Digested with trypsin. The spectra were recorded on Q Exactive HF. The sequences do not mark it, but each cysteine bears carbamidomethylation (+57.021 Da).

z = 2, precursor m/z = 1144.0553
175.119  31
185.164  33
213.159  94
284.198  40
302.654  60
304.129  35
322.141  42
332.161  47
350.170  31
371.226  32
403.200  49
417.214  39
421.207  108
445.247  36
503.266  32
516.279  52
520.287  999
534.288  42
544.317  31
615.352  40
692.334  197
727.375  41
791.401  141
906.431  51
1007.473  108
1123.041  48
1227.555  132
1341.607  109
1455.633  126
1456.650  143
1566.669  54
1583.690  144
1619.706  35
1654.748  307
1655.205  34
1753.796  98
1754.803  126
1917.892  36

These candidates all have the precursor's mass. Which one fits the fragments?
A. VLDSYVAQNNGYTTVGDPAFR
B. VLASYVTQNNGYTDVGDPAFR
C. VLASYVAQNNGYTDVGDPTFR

Selected: C, VLASYVAQNNGYTDVGDPTFR.

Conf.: 99%
Ions assigned:
- 175.119: y1 +R
- 520.287: y4 +PTF
- 692.334: y6 +GD
- 791.401: y7 +V
- 906.431: y8 +D
- 1007.473: y9 +T
- 1227.555: y11 +GY
- 1341.607: y12 +N
- 1455.633: y13 +N
- 1583.690: y14 +Q
- 1654.748: y15 +A
- 1753.796: y16 +V
- 213.159: b2 +VL
- 284.198: b3 +A
- 371.226: b4 +S
- 534.288: b5 +Y
- 503.266: y4-NH3
- 1566.669: y14-NH3
- 516.279: b5-H2O
- 615.352: b6-H2O
- 185.164: a2
- 304.129: ASY-H2O internal
- 322.141: ASY internal
- 332.161: SYV-H2O internal
- 350.170: SYV internal
- 421.207: ASYV internal
- 1754.803: y16 iso1